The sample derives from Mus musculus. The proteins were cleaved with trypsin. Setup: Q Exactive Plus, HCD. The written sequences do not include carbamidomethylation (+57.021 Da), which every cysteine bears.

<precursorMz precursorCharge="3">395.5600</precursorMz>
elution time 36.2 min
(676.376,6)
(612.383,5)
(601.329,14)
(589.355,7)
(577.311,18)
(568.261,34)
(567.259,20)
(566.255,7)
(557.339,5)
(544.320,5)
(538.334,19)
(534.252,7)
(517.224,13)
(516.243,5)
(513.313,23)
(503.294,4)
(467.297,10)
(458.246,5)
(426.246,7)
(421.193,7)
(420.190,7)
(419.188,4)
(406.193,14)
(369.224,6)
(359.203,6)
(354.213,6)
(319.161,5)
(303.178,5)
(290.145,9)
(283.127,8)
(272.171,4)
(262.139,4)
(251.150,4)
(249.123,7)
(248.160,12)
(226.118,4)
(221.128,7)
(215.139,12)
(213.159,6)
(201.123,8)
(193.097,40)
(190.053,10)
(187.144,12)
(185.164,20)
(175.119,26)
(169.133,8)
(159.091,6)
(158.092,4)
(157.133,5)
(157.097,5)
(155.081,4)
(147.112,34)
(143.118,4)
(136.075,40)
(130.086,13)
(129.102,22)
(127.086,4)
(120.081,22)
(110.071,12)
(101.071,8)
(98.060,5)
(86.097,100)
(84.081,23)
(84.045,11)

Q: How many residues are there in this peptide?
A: It contains 12 residues.

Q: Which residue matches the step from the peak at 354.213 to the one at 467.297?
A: With a residue mass of 113.084, leucine or isoleucine (L/I) matches the gap of 113.084.

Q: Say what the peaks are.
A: imm. Q-NH3 at 84.045, imm. K-NH3 at 84.081, imm. L/I at 86.097, imm. Q at 101.071, y1-H2O at 129.102, y1-NH3 at 130.086, y1 at 147.112, int. GPA at 226.118, y2 at 262.139, y3 at 319.161, b4 at 354.213, y4 at 406.193, b5 at 467.297, y5-H2O at 516.243, y5-NH3 at 517.224, y5 at 534.252, b6 at 538.334

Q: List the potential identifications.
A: KGPALAIQSGDK (0.99)

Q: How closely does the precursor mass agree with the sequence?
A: The theoretical value, m/z 395.5593, yields a relative error of +1.8 ppm.

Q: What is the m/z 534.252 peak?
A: The ion at m/z 534.252 is y5, corresponding to the last 5 residues (QSGDK), charge 1+.